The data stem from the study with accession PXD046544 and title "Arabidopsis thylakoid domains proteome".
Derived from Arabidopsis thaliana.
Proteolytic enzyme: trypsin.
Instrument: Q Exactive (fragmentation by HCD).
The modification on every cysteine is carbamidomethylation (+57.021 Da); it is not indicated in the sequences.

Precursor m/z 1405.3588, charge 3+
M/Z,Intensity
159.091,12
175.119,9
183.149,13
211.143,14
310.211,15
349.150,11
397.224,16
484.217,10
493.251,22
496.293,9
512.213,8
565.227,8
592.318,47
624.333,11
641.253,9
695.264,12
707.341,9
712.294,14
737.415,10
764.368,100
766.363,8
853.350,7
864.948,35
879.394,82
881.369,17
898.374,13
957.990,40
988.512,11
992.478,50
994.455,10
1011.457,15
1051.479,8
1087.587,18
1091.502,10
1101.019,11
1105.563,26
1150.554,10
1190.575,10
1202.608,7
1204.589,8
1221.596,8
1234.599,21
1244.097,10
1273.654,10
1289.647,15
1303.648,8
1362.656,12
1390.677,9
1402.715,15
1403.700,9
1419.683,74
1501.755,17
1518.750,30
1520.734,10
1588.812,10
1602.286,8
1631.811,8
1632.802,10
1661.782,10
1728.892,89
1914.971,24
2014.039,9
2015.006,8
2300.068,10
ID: FSNYEAWLSDPTHIGPSAQVVWPIVGQEILN(deam)GDVGGGFR
Posterior probability: 0.99
Molecular formula: C193H281N49O58
Calculated monoisotopic mass: 4213.0545 Da
Explained intensity: 75%
Measured neutral mass: 4213.055 Da
Order not fixed by the main ion series: F1-N3, S9-Q19, P23-I24, G35-F38
Peaks accounted for:
159.091 imm. W
175.119 y1
183.149 internal-PI-28
211.143 internal-PI
310.211 internal-PIV
349.150 b3
397.224 internal-WPI
484.217 a4
493.251 y5
496.293 internal-VWPI
512.213 b4
592.318 y6
624.333 internal-PIVGQE
641.253 b5
695.264 b6-17
707.341 y7
712.294 b6
764.368 y8
864.948 y17(2+)
879.394 y9
898.374 b7
957.990 y18(2+)
992.478 y10
1011.457 b8
1051.479 b19(2+)
1101.019 b20(2+)
1105.563 y11
1150.554 b21(2+)
1234.599 y12
1362.656 y13
1419.683 y14
1518.750 y15
1728.892 y17
1914.971 y18
2014.039 y19